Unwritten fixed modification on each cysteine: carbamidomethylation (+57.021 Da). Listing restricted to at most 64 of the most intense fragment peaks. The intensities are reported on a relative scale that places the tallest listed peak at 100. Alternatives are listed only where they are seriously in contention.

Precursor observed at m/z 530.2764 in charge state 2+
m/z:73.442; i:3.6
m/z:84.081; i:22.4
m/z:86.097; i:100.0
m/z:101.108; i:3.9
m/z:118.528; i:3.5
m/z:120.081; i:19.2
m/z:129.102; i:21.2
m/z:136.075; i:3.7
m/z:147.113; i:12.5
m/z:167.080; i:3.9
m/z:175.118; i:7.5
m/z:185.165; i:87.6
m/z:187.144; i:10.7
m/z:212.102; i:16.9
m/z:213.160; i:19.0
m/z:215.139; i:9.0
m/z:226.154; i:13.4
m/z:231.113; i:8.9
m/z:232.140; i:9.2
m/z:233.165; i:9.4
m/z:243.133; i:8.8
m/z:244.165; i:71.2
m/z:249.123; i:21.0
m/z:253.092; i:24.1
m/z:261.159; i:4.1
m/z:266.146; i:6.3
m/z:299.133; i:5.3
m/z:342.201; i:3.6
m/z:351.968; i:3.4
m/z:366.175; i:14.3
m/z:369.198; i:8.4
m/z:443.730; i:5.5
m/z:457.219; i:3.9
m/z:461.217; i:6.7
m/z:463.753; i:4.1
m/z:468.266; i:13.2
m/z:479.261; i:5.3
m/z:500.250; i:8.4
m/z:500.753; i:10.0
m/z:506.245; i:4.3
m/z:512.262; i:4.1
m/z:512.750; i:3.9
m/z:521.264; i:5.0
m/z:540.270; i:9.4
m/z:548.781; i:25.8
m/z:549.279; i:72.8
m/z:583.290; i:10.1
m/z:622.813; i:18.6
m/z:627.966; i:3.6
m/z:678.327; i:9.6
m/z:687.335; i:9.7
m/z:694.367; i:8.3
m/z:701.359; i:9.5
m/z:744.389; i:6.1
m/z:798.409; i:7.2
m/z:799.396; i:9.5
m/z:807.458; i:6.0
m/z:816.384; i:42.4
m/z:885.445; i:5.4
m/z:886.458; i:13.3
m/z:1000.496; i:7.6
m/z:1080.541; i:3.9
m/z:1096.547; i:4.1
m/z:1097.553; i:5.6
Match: DHIIISDPK with a sodium ion in place of a proton (+21.982 Da) (unlocalised)
Confidence: 90%
Protein's organism: Bacillus atrophaeus
Fragment annotation: [(147.11, "y1"), (244.17, "y2"), (694.37, "y6"), (807.46, "y7"), (253.09, "b2"), (366.18, "b3"), (479.26, "b4"), (816.38, "b7"), (457.22, "b8++"), (129.10, "y1-H2O"), (226.15, "y2-H2O"), (463.75, "y8-H2O++"), (521.26, "parent-H2O++"), (84.08, "immonium K-NH3"), (86.10, "immonium L/I"), (101.11, "immonium K")]

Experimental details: Sampled organism(s): Bacillus atrophaeus ATCC 9372. Experimental condition: strain: ATCC 9372; material: spores; extract: SDS-PAGE single band, trypsin digest. Digestion of the proteins employed trypsin. For these measurements the instrument was Q Exactive HF.